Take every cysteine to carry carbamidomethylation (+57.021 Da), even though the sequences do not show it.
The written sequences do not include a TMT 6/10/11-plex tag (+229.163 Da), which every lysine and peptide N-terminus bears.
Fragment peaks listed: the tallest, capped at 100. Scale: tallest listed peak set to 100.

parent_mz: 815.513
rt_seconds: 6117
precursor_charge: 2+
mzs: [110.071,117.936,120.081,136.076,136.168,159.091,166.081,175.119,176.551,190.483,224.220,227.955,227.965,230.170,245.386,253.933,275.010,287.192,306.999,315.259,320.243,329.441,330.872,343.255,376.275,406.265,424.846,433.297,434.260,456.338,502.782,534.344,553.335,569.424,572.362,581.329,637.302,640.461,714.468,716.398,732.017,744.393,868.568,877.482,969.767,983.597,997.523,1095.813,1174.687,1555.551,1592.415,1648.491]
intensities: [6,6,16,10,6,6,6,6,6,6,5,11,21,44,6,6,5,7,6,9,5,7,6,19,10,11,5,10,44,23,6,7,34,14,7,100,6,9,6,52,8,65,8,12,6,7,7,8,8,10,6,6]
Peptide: ILLAIDDLTGK
Estimated confidence: confident, 99%
PTMs: only the fixed ones
Monoisotopic mass: 1629.0119 Da
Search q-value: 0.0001
Taxon: Drosophila melanogaster
Explained peaks:
230.170: cleaved tag
315.259: a1
343.255: b1
376.275: y1
433.297: y2
456.338: b2
534.344: y3
569.424: b3
640.461: b4
868.568: b6
877.482: y6
983.597: b7
1174.687: y9

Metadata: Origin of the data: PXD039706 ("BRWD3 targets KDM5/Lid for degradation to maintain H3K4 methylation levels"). Sample origin: Drosophila melanogaster. Recorded for this sample: material: embryos; time: 18-24 h after egg laying; extract: anti-HA immunoprecipitation; mixed conditions: BRWD3-HA IP and Oregon-R control IP, 3 replicates each. Protease for the digest: trypsin. Acquisition details: instrument Orbitrap Fusion, fragmentation HCD.